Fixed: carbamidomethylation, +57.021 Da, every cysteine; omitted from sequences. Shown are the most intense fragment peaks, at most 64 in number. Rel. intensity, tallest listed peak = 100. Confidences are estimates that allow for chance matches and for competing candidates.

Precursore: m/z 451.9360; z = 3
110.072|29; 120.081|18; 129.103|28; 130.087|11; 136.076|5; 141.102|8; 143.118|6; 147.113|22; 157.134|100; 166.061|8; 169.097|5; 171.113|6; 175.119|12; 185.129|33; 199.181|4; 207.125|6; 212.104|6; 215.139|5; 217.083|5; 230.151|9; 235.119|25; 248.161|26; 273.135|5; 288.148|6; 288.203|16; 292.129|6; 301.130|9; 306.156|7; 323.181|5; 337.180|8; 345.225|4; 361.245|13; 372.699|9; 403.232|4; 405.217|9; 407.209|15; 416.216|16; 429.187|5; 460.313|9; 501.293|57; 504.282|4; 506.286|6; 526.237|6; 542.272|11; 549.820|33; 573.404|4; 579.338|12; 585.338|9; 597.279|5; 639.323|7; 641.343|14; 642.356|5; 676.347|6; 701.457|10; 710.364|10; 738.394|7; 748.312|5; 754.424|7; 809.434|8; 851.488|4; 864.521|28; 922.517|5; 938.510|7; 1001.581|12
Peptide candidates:
1) ALAPHYQIVLTK, 0.99
PTMs: none; Error: +3.4 ppm; Backbone bonds with an ion: 9 of 11; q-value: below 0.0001
Annotation: 110.072 = imm. H | 129.103 = y1-H2O | 130.087 = y1-NH3 | 136.076 = imm. Y | 141.102 = int(AP-CO) | 147.113 = y1 | 157.134 = a2 | 169.097 = int(AP) | 185.129 = b2 | 207.125 = int(PH-CO) | 215.139 = int(LT) | 230.151 = y2-H2O | 235.119 = int(PH) | 248.161 = y2 | 273.135 = int(HY-CO) | 292.129 = int(YQ) | 301.130 = int(HY) | 306.156 = int(APH) | 361.245 = y3 | 429.187 = int(HYQ) | 460.313 = y4 | 501.293 = y8++ | 504.282 = int(YQIV) | 526.237 = int(PHYQ) | 542.272 = int(HYQI) | 549.820 = y9++ | 585.338 = y10++ | 639.323 = int(PHYQI) | 701.457 = y6 | 738.394 = int(PHYQIV) | 864.521 = y7 | 1001.581 = y8

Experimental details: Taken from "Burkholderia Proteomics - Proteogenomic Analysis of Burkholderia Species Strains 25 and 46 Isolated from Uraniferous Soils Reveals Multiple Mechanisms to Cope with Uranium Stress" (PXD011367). Species: Burkholderia sp. H5.7(2011). Experimental condition: strain: SRS-46; genome: SAMN08567954; material: cells; treatment: untreated (no uranium); dose: 0 µM uranium; time: 1 day; medium: 4 M medium with 0.04% yeast extract. The peptides come from proteins digested with trypsin. Note that the instrument was Q Exactive.